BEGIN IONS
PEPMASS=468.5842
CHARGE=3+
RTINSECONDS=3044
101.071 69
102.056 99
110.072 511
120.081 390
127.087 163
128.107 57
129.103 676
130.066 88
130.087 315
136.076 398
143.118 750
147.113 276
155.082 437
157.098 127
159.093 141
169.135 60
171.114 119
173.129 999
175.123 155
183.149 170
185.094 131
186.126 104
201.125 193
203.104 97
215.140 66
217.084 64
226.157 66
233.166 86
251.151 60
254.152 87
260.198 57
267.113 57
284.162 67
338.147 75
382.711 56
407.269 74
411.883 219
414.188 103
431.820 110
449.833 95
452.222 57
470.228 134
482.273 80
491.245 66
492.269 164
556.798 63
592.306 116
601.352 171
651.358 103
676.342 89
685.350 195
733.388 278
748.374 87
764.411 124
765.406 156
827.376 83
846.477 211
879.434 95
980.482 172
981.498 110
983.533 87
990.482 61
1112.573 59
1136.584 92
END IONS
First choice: GIPGVTDYGHFLK, probability 0.99
PTMs: none
Calculated mass: 1402.7245 Da
Mass error: +4.5 ppm
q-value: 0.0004
Source protein: Rotenone-insensitive NADH-ubiquinone oxidoreductase, mitochondrial (NDI1, P32340)
Organism: Saccharomyces cerevisiae
Annotation: 147.113 = y1; 260.198 = y2; 407.269 = y3; 601.352 = y5; 764.411 = y6; 382.711 = y6²⁺; 879.434 = y7; 980.482 = y8; 1136.584 = y10; 411.883 = y11³⁺; 171.114 = b2; 129.103 = y1-H2O; 130.087 = y1-NH3; 143.118 = a2; 254.152 = internal PGV; 470.228 = internal PGVTD; 110.072 = imm. H; 120.081 = imm. F; 136.076 = imm. Y

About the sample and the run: Biological source: Saccharomyces cerevisiae. Sample details: material: mitochondria; genotype: fmp40 deletion; method: Orbitrap Exploris 480, DDA positive mode. Digestion: trypsin. Peptide fragmentation: HCD.